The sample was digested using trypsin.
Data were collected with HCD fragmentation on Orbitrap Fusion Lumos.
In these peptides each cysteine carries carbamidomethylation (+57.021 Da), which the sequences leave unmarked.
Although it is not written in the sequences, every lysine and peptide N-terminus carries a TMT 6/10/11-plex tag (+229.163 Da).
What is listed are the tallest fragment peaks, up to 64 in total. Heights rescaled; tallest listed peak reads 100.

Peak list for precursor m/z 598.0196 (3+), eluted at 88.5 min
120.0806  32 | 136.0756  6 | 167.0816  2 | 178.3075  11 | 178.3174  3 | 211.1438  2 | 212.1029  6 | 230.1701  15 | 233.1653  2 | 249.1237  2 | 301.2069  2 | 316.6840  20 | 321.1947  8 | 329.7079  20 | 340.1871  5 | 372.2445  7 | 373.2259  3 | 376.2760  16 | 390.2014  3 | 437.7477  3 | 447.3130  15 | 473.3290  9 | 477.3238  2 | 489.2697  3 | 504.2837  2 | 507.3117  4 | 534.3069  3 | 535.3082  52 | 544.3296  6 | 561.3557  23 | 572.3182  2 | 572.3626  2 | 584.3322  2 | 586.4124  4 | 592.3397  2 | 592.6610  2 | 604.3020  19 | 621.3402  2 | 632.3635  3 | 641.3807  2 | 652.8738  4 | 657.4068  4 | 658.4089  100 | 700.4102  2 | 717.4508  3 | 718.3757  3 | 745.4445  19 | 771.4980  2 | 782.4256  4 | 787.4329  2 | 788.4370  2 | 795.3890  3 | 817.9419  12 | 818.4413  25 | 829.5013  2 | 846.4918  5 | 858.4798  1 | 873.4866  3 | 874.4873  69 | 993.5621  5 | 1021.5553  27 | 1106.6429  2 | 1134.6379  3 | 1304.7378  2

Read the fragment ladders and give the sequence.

Charge 3+ and m/z 598.0196 put the neutral mass of the precursor at 1791.037 Da.

y ladder from the C-terminus, baseline water + proton = 19.018:
y1 376.2760: +357.2582 = K(+229.16)
y2 447.3130: +71.0370 = A
y3 561.3557: +114.0427 = N
y4 658.4089: +97.0532 = P
y5 771.4980: +113.0891 = L/I
MH+ - last y ion: 1020.55 = a gap (residues unknown)

b ions read from the N-terminal end; the starting point is a proton (1.007):
b1 301.2069: +300.1996 = A with the terminal +229.16
b2 372.2445: +71.0376 = A
b3 535.3082: +163.0637 = Y
b4 632.3635: +97.0553 = P
b5 745.4445: +113.0810 = L/I
b6 874.4873: +129.0428 = E
b7 1021.5553: +147.0680 = F
b8 1134.6379: +113.0826 = L/I

AAYPIEFIPNAK is the matched peptide, and its calculated mass is 1791.034 Da. The steps do not tell L from I, so the letters chosen there are not shown by the ladders.

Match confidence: firm, 99%
Matched peaks: 120.0806 imm(F), 136.0756 imm(Y), 211.1438 PI internal, 212.1029 PN internal, 230.1701 whole tag, 301.2069 b1+, 321.1947 y4-NH3++, 329.7079 y4++, 340.1871 PIE internal, 372.2445 b2+, 376.2760 y1+, 390.2014 IEF internal, 447.3130 y2+, 507.3117 a3+, 535.3082 b3+, 544.3296 y3-NH3+, 561.3557 y3+, 592.3397 p-NH3+++, 632.3635 b4+, 641.3807 y4-NH3+, 658.4089 y4+, 717.4508 a5+, 745.4445 b5+, 771.4980 y5+, 846.4918 a6+, 874.4873 b6+, 993.5621 a7+, 1021.5553 b7+, 1106.6429 a8+, 1134.6379 b8+